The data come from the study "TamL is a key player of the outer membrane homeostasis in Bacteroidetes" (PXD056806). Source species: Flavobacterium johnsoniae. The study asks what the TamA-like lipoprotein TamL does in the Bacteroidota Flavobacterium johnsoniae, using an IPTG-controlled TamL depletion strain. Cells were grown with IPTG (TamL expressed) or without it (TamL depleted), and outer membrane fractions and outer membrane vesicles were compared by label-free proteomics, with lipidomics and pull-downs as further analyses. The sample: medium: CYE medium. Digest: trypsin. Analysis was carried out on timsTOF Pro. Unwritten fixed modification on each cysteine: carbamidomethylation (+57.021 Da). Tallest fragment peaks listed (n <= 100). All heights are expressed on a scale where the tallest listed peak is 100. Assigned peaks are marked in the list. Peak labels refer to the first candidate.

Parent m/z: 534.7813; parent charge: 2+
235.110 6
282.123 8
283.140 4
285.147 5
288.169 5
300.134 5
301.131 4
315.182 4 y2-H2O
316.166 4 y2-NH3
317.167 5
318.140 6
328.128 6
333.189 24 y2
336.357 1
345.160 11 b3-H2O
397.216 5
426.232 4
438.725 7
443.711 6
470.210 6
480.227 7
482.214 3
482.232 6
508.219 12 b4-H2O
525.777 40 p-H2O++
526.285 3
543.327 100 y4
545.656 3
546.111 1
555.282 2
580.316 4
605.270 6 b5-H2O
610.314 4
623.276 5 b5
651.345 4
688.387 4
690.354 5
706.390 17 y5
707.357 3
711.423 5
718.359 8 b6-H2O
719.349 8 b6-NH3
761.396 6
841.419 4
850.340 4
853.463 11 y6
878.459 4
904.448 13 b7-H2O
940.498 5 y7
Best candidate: QSFYPLWK
How sure: near certain
Also possible: n/a
Mods: none; Theoretical neutral mass: 1067.5440 Da; Matched intensity: 64%; Backbone bonds with an ion: 6 of 7; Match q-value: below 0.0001; Species: Flavobacterium johnsoniae; Observed mass: 1067.548 Da; Order not shown by the fragments: W7-K8